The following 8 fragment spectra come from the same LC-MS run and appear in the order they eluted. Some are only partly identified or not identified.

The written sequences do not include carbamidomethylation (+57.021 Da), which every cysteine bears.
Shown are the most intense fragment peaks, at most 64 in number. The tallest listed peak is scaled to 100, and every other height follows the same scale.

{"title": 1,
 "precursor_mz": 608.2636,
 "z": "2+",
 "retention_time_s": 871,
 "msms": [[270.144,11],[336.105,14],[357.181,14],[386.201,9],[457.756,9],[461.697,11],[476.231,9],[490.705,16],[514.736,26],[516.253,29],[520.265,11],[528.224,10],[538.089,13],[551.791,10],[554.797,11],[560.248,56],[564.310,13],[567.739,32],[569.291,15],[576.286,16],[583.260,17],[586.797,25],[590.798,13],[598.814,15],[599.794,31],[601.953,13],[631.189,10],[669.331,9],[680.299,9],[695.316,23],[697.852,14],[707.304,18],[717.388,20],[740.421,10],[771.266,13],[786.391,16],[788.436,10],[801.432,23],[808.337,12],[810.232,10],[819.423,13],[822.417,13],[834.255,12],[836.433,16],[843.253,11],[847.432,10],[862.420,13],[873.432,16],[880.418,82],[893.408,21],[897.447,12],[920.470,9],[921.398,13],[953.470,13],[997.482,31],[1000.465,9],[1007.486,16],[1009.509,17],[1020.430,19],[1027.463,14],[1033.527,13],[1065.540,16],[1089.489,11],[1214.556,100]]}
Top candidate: GMM[+15.9949]YNEDAIR
Conf.: 0.55
Close rivals: other (0.45)
Precursor neutral mass: 1214.513 Da
Peak annotations: 336.11 b3 | 862.42 y7-18 | 880.42 y7 | 1027.46 y8

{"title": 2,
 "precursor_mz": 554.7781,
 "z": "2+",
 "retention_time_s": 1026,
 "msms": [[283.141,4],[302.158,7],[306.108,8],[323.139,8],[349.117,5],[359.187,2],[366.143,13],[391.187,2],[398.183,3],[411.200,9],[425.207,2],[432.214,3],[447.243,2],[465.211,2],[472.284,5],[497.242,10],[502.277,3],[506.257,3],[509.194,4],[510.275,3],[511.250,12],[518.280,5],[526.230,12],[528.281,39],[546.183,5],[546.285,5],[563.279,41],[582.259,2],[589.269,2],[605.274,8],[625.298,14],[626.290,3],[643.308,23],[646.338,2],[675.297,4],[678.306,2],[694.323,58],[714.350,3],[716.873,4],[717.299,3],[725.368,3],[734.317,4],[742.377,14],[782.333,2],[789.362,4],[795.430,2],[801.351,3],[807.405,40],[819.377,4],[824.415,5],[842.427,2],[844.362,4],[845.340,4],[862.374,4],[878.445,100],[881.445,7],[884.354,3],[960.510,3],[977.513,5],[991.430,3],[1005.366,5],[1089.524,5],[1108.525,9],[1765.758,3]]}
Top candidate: MVALMGSSGAGK
Conf.: 0.99
Close rivals: none found
Calculated monoisotopic mass: 1107.5417 Da
Bond coverage: 6 of 11
Precursor neutral mass: 1107.542 Da
Peak annotations: 302.16 b3 | 506.26 y6 | 546.29 b5 | 563.28 y7 | 694.32 y8 | 807.41 y9 | 878.45 y10 | 977.51 y11

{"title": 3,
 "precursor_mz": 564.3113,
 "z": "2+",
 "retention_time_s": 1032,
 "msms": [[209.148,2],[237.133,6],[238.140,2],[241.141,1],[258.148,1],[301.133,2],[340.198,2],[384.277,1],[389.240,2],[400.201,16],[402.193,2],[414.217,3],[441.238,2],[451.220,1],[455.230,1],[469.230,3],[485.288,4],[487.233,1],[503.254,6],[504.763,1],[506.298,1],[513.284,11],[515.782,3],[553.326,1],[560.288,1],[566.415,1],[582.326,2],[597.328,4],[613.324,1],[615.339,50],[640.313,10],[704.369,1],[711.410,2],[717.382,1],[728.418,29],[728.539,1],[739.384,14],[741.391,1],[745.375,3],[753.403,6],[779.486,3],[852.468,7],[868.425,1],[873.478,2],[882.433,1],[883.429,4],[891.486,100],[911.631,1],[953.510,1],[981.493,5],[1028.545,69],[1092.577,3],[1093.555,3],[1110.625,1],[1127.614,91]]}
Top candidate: VHYLPEIEK
Conf.: 0.99
Close rivals: none found
Calculated monoisotopic mass: 1126.6023 Da
Bond coverage: 7 of 8
Source protein: Cytochrome c oxidase subunit 5B (AM587_10000593, W2K8H5)
Precursor neutral mass: 1126.608 Da
Peak annotations: 237.13 b2 | 258.15 y2-18 | 301.13 internal HY | 389.24 y3 | 400.20 b3 | 414.22 internal HYL | 469.23 internal PEIE | 485.29 a4 | 503.25 internal YLPE | 513.28 b4 | 597.33 y5-18 | 615.34 y5 | 728.42 y6 | 739.38 b6 | 852.47 b7 | 873.48 y7-18 | 891.49 y7 | 953.51 a8 | 981.49 b8 | 1028.55 y8 | 1127.61 parent

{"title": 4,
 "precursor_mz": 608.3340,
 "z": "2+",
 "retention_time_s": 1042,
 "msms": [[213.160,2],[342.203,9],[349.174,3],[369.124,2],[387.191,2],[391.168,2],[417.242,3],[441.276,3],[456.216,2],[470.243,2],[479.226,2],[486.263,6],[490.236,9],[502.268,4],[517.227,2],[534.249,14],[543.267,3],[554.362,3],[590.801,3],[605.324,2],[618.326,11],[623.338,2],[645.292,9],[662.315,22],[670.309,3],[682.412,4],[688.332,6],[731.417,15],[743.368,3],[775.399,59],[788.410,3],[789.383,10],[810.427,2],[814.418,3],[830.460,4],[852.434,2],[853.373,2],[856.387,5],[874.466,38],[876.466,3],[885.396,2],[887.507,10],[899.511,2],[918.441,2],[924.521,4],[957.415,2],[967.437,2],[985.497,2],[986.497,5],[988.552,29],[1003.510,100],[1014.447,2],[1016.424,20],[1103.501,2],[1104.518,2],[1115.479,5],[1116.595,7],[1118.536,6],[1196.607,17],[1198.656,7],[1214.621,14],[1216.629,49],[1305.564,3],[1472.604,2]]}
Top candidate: VIEVLQGQSDK
Conf.: 0.99
Close rivals: none found
Calculated monoisotopic mass: 1214.6507 Da
Bond coverage: 7 of 10
Precursor neutral mass: 1214.653 Da
Peak annotations: 213.16 b2 | 342.20 b3 | 349.17 y3 | 441.28 b4 | 517.23 y5-17 | 534.25 y5 | 554.36 b5 | 645.29 y6-17 | 662.32 y6 | 682.41 b6 | 775.40 y7 | 874.47 y8 | 985.50 y9-18 | 986.50 y9-17 | 1003.51 y9 | 1116.60 y10

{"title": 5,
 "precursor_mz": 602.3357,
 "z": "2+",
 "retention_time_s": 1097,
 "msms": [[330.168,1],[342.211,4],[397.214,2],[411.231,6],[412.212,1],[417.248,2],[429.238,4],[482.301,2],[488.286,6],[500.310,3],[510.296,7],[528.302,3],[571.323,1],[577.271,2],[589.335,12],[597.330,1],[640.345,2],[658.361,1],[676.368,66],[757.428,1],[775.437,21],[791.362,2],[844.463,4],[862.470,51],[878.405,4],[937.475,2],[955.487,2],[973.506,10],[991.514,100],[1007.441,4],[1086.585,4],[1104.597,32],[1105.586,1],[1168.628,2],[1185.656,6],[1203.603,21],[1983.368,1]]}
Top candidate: VIESVSTAEIR
Conf.: 0.99
Close rivals: none found
Calculated monoisotopic mass: 1202.6507 Da
Bond coverage: 8 of 10
Source protein: V-type ATPase, D subunit (L914_11799, W2GI62)
Precursor neutral mass: 1202.657 Da
Peak annotations: 330.17 internal IES | 411.23 b4-18 | 417.25 y3 | 429.24 b4 | 488.29 y4 | 500.31 a5 | 510.30 b5-18 | 528.30 b5 | 571.32 y5-18 | 589.34 y5 | 597.33 b6-18 | 658.36 y6-18 | 676.37 y6 | 757.43 y7-18 | 775.44 y7 | 844.46 y8-18 | 862.47 y8 | 973.51 y9-18 | 991.51 y9 | 1086.59 y10-18 | 1104.60 y10

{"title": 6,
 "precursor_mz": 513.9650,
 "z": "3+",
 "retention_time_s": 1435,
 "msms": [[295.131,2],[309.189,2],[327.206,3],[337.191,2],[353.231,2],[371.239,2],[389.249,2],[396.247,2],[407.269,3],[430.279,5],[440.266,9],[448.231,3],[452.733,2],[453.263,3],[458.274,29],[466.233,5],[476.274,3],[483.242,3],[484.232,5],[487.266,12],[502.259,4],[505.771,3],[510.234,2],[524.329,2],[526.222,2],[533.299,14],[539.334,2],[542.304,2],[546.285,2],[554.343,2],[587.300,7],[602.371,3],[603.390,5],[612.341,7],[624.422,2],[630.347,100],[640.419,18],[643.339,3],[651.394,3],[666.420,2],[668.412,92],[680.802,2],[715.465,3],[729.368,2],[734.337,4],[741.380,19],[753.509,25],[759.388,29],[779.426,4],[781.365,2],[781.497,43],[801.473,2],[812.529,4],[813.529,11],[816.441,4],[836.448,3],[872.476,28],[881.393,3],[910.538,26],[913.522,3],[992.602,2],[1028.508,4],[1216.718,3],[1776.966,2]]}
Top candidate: RLTSPLLEPGSIEK
Conf.: 0.99
Close rivals: none found
Calculated monoisotopic mass: 1538.8668 Da
Bond coverage: 7 of 13
Source protein: Proteasome subunit alpha type (AM587_10011840, W2G0V2)
Precursor neutral mass: 1538.873 Da
Peak annotations: 353.23 b3-18 | 371.24 b3 | 430.28 a4 | 440.27 b4-18 | 458.27 b4 | 476.27 y4 | 533.30 y5 | 612.34 y6-18 | 630.35 y6 | 640.42 a6 | 668.41 b6 | 741.38 y7-18 | 759.39 y7 | 781.50 b7 | 872.48 y8 | 910.54 b8

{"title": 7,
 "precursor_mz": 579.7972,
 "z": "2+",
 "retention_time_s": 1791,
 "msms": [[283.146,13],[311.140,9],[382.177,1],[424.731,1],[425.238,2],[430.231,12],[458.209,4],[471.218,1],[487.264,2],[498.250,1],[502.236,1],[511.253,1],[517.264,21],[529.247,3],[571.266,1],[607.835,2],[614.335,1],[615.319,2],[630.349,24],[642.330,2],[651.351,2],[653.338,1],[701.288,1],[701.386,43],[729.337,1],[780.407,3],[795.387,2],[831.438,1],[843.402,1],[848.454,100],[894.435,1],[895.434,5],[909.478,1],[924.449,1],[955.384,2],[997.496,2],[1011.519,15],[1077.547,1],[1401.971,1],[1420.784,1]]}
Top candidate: FYFAISPGEK
Conf.: 0.99
Close rivals: none found
Calculated monoisotopic mass: 1157.5757 Da
Bond coverage: 6 of 9
Precursor neutral mass: 1157.580 Da
Peak annotations: 283.15 a2 | 311.14 b2 | 382.18 internal YFA | 424.73 y8(2+) | 430.23 y4 | 458.21 b3 | 517.26 y5 | 529.25 b4 | 614.34 a5 | 630.35 y6 | 642.33 b5 | 701.39 y7 | 848.45 y8 | 1011.52 y9

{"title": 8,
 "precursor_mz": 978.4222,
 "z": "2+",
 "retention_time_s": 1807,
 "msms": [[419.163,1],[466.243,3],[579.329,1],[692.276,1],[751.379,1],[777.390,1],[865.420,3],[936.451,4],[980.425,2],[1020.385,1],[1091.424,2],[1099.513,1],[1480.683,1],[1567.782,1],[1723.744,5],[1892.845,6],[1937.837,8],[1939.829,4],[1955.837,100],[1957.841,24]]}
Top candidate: MTGEGSFM[+15.9949]YANGDIFSGR
Conf.: 0.90
Close rivals: none found
Calculated monoisotopic mass: 1954.8189 Da
Bond coverage: 8 of 17
Precursor neutral mass: 1954.830 Da
Peak annotations: 419.16 b4 | 466.24 y4 | 579.33 y5 | 692.28 b7-18 | 751.38 y7 | 865.42 y8 | 936.45 y9 | 1020.39 b9 | 1091.42 b10 | 1099.51 y10 | 1723.74 y16 | 1955.84 parent

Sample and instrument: The material is from Phytophthora nicotianae. The study asks which membrane proteins of Phytophthora parasitica zoospores could mediate environmental sensing, and whether they are polarized between flagella and cell body. Flagella and cell bodies were separated by vortexing, enriched for membrane proteins, gel-fractionated into bands and analysed by label-free LC-MS/MS in four biological replicates per fraction. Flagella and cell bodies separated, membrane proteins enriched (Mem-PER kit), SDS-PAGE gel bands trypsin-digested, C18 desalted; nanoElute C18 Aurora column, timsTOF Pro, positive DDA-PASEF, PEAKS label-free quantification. Digestion enzyme: trypsin. For these measurements the instrument was timsTOF Pro.